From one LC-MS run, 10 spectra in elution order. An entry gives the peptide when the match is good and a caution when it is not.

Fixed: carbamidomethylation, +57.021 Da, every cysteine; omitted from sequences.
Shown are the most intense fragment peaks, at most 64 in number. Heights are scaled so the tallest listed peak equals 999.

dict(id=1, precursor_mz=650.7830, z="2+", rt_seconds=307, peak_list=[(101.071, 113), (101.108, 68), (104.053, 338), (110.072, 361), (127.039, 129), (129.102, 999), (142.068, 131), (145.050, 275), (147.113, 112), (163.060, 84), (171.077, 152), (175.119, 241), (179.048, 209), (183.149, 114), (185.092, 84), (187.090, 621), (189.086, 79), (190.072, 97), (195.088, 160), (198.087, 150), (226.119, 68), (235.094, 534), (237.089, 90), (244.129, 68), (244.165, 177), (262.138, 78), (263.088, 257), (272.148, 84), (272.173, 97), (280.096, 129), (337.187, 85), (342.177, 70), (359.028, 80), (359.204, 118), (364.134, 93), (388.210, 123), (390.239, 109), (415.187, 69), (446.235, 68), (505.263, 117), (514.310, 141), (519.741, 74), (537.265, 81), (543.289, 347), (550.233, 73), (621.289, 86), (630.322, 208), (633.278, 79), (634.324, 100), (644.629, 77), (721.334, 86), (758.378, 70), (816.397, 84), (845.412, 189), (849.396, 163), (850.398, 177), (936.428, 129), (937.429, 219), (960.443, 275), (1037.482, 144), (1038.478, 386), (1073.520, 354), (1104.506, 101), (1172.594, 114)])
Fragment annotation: imm(K) at 101.108; imm(M) at 104.053; y1-H2O+ at 129.102; y1+ at 147.113; a2+ at 235.094; y2-H2O+ at 244.129; y2+ at 262.138; b2+ at 263.088; b3+ at 364.134; y3+ at 390.239; y4+ at 505.263; y6+ at 721.334; y8+ at 849.396; y8+ iso1 at 850.398; y9+ at 936.428; y9+ iso1 at 937.429; y10+ at 1037.482; y10+ iso1 at 1038.478
Peptide matches:
1) MMTSGATDDKDK via the M+1 peak (confidence 99%)

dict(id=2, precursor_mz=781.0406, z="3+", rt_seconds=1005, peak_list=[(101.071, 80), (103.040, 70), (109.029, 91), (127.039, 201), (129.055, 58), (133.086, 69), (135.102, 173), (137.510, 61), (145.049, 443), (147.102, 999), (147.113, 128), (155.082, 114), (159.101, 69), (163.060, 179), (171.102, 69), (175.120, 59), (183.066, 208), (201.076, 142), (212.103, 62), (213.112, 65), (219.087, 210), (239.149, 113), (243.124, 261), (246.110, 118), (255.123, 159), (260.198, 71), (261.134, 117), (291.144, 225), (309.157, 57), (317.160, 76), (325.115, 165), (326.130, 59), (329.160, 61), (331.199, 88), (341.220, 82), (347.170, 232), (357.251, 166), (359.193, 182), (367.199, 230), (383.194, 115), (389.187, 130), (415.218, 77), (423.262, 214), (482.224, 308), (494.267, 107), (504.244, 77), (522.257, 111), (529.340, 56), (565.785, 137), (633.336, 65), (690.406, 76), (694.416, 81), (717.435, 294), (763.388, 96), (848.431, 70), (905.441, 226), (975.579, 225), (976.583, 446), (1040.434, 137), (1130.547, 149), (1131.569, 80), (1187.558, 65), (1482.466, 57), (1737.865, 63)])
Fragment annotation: imm(Q) at 101.071; y1+ at 175.120; y13++ at 565.785; y6+ at 633.336; y9+ at 848.431; y10+ at 905.441; b12+ at 1040.434; y13+ at 1130.547; y14+ at 1187.558
Peptide matches:
1) HSNSGGPSSTGALGPGAGGASATSAQR via the M+1 peak (confidence 90%)

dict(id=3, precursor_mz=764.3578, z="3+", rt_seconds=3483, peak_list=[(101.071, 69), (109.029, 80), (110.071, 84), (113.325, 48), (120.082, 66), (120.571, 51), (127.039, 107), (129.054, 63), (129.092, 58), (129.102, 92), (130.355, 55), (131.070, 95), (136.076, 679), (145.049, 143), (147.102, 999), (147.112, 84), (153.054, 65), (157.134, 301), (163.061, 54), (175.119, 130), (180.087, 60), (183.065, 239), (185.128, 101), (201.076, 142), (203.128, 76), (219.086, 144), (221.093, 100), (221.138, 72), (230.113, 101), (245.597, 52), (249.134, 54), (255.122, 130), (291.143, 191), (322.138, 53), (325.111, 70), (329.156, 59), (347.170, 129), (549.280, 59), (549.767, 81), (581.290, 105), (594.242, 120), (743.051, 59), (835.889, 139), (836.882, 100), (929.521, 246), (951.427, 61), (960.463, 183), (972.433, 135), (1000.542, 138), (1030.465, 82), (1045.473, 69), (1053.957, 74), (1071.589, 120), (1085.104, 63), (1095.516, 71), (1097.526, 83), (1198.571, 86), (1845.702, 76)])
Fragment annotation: imm(Q) at 101.071; imm(H) at 110.071; imm(Y) at 136.076; a2+ at 157.134; y1+ at 175.119; b2+ at 185.128; internal SAA at 230.113; internal YGT at 322.138; y11++ at 549.280; y17++ at 835.889; y10+ at 960.463; y20++ at 972.433; y21-NH3++ at 1045.473; y21++ at 1053.957; y11+ at 1097.526; y12+ at 1198.571
Peptide matches:
1) ALYGTDGTQN(deam)ATHGSDSPISAAR (confidence 65%)
2) ALYGTDGTQ(deam)NATHGSDSPISAAR (confidence 25%)

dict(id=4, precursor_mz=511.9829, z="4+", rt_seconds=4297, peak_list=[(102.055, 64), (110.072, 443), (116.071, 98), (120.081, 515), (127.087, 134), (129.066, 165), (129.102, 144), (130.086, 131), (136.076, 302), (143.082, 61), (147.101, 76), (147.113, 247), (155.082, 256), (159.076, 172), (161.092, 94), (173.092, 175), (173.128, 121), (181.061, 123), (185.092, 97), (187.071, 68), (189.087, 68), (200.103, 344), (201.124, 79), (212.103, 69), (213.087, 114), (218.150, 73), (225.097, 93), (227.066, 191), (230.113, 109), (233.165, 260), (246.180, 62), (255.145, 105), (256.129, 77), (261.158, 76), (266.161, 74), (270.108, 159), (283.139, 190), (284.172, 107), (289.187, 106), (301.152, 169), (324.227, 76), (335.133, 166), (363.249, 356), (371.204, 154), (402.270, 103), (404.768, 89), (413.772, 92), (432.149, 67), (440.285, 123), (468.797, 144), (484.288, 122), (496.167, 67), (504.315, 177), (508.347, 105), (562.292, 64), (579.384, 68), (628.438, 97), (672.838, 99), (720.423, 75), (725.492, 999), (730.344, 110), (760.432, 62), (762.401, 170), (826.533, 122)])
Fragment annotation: a1+ at 102.055; imm(H) at 110.072; imm(F) at 120.081; y1-H2O+ at 129.102; y1-NH3+ at 130.086; imm(Y) at 136.076; y1+ at 147.113; b2-H2O+ at 227.066; y2-H2O+ at 266.161; internal DGP at 270.108; y2+ at 284.172; y3+ at 371.204; y4+ at 484.288; b5-H2O+ at 496.167; y11++ at 672.838; y6+ at 760.432
Peptide matches:
1) EDGPDADGNFHEYLLSHK via the M+1 peak (confidence 90%)

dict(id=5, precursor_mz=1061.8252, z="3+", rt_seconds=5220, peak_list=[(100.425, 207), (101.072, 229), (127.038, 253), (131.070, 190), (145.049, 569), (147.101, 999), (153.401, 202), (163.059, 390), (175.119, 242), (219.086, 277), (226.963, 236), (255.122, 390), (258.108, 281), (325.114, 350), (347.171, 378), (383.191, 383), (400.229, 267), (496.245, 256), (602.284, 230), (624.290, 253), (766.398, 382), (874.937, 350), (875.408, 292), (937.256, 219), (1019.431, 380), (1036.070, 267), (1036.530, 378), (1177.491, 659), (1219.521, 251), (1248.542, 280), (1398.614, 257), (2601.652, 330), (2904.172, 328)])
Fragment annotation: imm(Q) at 101.072; y1+ at 175.119; internal GEA at 258.108; y4+ at 400.229; b6+ at 496.245; y6+ at 602.284; y11+ at 1019.431; b11+ at 1036.530; y13+ at 1177.491; y14+ at 1248.542
Peptide matches:
1) AAQPGALQAEVPEASGEAGAEAGTGSGSESDAGPR via the M+1 peak (confidence 60%)

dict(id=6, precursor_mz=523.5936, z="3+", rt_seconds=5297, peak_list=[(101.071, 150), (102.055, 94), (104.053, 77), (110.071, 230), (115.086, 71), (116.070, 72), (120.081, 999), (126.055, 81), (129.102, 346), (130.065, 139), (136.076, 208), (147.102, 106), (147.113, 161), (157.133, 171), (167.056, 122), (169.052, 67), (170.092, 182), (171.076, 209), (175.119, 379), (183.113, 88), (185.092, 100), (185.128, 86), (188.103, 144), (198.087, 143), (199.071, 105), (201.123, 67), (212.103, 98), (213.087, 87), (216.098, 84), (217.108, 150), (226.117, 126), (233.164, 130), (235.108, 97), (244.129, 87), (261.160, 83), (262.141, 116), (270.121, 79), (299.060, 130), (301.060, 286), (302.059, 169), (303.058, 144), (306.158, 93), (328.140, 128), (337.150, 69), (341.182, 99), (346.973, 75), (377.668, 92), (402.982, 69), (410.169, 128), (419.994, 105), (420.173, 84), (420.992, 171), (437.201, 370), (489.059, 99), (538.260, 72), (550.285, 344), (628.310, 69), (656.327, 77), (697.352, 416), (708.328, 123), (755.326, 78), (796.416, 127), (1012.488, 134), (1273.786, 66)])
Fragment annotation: a1+ at 101.071; imm(E) at 102.055; imm(M) at 104.053; imm(F) at 120.081; y1+ at 175.119; internal SP at 185.092; a2+ at 188.103; b2-H2O+ at 198.087; b2-NH3+ at 199.071; internal PD at 213.087; b2+ at 216.098; internal FL-CO at 233.164; internal DK at 244.129; internal FL at 261.160; b5-NH3++ at 270.121; y2+ at 306.158; internal PDK at 341.182; b7-H2O++ at 377.668; b4-H2O+ at 410.169; y3-NH3+ at 420.173; y3+ at 437.201; b5-H2O+ at 538.260; y4+ at 550.285; y10++ at 628.310; internal PDKSEV at 656.327; y5+ at 697.352; b7-NH3+ at 755.326; y6+ at 796.416; y8+ at 1012.488
Peptide matches:
1) QSPDKSEVFLMMR via the M+1 peak (confidence 99%)

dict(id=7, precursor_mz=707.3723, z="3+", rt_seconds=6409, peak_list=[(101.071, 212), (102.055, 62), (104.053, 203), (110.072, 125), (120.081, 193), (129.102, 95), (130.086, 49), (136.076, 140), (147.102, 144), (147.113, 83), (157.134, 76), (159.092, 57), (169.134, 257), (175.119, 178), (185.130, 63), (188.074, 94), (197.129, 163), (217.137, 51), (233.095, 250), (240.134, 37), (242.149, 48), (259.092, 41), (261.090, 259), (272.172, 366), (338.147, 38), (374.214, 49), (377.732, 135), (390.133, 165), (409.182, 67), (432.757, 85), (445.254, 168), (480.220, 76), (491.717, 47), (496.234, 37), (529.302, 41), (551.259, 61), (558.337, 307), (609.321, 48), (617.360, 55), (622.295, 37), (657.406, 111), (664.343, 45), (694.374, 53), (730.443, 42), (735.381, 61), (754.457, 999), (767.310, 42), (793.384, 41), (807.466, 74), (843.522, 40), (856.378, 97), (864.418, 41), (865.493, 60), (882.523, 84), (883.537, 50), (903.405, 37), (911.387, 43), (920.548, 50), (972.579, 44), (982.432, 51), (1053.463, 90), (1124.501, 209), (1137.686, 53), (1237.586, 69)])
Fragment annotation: imm(Q) at 101.071; imm(E) at 102.055; imm(M) at 104.053; imm(H) at 110.072; internal LA-CO at 157.134; internal PV-CO at 169.134; y1+ at 175.119; internal LA at 185.130; internal PV at 197.129; a2+ at 233.095; internal LQ at 242.149; internal EE at 259.092; b2+ at 261.090; internal AEH at 338.147; y3+ at 374.214; y7++ at 377.732; b3+ at 390.133; internal AAEH at 409.182; y4+ at 445.254; b9++ at 491.717; y5+ at 558.337; y6+ at 657.406; y7+ at 754.457; y17++ at 865.493; y8+ at 882.523; b8+ at 911.387; b9+ at 982.432; b10+ at 1053.463; b11+ at 1124.501; y11+ at 1137.686; b12+ at 1237.586
Peptide matches:
1) MEELAAEHAAALQPVIAQAR via the M+1 peak (confidence 99%)

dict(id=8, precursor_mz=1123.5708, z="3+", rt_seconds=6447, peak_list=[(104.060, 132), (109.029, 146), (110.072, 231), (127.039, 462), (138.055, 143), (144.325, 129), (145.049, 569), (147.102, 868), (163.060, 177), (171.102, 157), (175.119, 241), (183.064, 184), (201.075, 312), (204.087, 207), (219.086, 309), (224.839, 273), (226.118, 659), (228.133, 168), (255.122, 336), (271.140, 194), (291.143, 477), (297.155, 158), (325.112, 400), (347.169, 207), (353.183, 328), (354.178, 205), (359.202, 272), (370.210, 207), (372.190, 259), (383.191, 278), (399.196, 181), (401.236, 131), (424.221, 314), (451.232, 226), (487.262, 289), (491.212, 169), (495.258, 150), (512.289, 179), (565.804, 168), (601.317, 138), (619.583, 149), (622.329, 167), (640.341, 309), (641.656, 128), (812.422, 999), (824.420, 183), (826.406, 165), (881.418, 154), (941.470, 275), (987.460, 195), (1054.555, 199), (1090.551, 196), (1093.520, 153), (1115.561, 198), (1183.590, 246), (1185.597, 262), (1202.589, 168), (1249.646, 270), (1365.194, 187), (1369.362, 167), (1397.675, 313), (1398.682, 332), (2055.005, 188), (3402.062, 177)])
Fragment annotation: y3-H2O++ at 171.102; y1+ at 175.119; internal QAA at 271.140; internal AQP at 297.155; b3-NH3+ at 353.183; internal QPQ at 354.178; y3+ at 359.202; b3+ at 370.210; internal QAAQ at 399.196; b4-NH3+ at 424.221; internal QPQP at 451.232; y4+ at 487.262; b5-NH3+ at 495.258; b5+ at 512.289; b6-H2O+ at 622.329; b6+ at 640.341; y7+ at 812.422; y8+ at 941.470; y9+ at 1054.555; b10+ at 1090.551; y10+ at 1183.590; y12+ at 1397.675; y12+ iso1 at 1398.682
Peptide matches:
1) QLQAAQPQPQPQTQQAQVDVELEPEVQPSR via the M+1 peak (confidence 85%)

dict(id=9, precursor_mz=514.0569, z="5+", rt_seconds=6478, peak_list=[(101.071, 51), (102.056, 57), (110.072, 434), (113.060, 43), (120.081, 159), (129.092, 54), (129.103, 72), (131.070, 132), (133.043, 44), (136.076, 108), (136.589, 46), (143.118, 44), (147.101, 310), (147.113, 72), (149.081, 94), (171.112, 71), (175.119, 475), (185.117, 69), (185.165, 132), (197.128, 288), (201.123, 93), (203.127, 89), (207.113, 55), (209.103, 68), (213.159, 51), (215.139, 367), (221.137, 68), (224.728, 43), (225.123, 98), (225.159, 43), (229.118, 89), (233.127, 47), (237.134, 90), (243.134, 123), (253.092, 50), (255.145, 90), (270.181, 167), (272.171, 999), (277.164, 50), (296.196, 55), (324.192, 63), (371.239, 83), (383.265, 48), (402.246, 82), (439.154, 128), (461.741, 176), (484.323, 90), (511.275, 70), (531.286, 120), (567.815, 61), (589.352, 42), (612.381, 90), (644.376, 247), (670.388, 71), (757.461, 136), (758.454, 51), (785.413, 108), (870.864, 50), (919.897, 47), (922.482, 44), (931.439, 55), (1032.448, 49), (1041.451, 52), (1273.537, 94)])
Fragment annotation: a1+ at 102.056; imm(H) at 110.072; imm(C(cam)) at 133.043; imm(Y) at 136.076; y2++ at 136.589; y1+ at 175.119; internal LV-CO at 185.165; internal VP at 197.128; internal VE-CO at 201.123; internal AH at 209.103; internal LV at 213.159; a2+ at 215.139; b2-H2O+ at 225.123; internal VE at 229.118; internal VH at 237.134; b2+ at 243.134; internal HD at 253.092; y2-NH3+ at 255.145; y2+ at 272.171; b3-H2O+ at 324.192; y3+ at 371.239; internal HDAD at 439.154; y8++ at 461.741; y4+ at 484.323; y9++ at 511.275; y10++ at 567.815; y6+ at 670.388; y7+ at 785.413; y8+ at 922.482
Peptide matches:
1) ELVEEAHPYCTTIVHDADLVPR via the M+2 peak (confidence 90%)

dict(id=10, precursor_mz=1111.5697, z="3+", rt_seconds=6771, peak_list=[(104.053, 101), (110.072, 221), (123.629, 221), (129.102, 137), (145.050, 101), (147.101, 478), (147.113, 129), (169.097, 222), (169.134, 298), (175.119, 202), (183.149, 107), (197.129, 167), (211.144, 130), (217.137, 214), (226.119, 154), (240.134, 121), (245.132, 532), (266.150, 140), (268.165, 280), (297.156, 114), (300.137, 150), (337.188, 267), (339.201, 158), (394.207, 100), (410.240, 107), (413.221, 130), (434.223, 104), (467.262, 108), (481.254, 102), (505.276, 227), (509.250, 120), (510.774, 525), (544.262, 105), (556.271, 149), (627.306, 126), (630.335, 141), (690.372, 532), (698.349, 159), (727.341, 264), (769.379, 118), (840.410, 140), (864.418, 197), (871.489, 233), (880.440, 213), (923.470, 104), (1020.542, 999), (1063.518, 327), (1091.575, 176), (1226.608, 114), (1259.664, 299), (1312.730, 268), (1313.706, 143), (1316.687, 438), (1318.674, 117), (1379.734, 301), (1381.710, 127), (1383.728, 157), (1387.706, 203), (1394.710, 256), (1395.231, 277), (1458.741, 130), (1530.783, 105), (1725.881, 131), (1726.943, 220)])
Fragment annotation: imm(M) at 104.053; imm(H) at 110.072; y1+ at 175.119; a2+ at 217.137; internal APG at 226.119; internal PAA at 240.134; b2+ at 245.132; internal PAP at 266.150; internal PVA at 268.165; internal AQP at 297.156; internal MPA at 300.137; internal APPA at 337.188; internal PVAA at 339.201; internal PAAPG at 394.207; internal PVAAA at 410.240; y4+ at 434.223; internal PVAAAG at 467.262; internal PAPPAA at 505.276; y10++ at 510.774; b5+ at 544.262; y13++ at 630.335; b9+ at 880.440; y9+ at 923.470; y10+ at 1020.542; y11+ at 1091.575; y28++ at 1226.608; y13+ at 1259.664; y14+ at 1316.687; y15+ at 1387.706; y32++ at 1394.710; y16+ at 1458.741
Peptide matches:
1) LMMPAPPAAPGSSGAAAQPVAAAGPAAPPALAHGAMR via the M+1 peak (confidence 90%)

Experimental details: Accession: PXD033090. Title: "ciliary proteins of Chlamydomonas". Biological source: Chlamydomonas reinhardtii. The sample: strain: 21gr (CC-1690, mt+); genotype: wild type; material: cilia. Protein cleavage by trypsin. Peptides were fragmented with HCD and the spectra were recorded on Q Exactive HF.